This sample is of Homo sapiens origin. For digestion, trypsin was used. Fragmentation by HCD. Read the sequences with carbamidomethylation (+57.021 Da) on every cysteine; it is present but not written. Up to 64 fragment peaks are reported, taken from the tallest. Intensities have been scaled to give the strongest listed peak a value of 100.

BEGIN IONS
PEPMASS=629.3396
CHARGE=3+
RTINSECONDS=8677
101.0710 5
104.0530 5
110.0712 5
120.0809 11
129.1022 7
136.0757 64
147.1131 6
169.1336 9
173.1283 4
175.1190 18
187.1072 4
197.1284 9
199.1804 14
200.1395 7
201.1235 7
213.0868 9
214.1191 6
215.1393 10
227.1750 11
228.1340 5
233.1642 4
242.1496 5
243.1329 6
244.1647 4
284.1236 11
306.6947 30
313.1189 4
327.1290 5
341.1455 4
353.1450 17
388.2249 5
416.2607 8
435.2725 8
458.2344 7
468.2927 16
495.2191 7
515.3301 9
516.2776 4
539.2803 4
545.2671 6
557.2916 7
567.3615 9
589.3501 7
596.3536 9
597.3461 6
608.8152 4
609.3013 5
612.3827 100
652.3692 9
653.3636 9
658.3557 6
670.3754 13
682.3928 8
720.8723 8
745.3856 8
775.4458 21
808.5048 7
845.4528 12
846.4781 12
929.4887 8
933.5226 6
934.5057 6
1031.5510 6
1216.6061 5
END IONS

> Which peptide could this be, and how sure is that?
  ILENTVPDASAYPVLQR (almost certain)

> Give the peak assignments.
101.0710: Imm-Q; 136.0757: Imm-Y; 169.1336: internal-VP-28; 173.1283: internal-TV-28; 175.1190: y1; 197.1284: internal-VP; 199.1804: a2; 201.1235: internal-TV; 213.0868: internal-PD; 215.1393: internal-LE-28; 227.1750: b2; 242.1496: internal-LQ; 243.1329: internal-LE; 284.1236: internal-PDA; 306.6947: y5(2+); 388.2249: y6(2+); 416.2607: y3; 515.3301: y4; 608.8152: y11(2+); 612.3827: y5; 652.3692: b6-18; 658.3557: y12(2+); 670.3754: b6; 775.4458: y6; 846.4781: y7; 933.5226: y8
Probably mixed in: HLLAPGPQDIYDVPPVR (3+, m/z 629.68): 435.2725: b4; 468.2927: y4; 567.3615: y5; 845.4528: y7; 929.4887: b9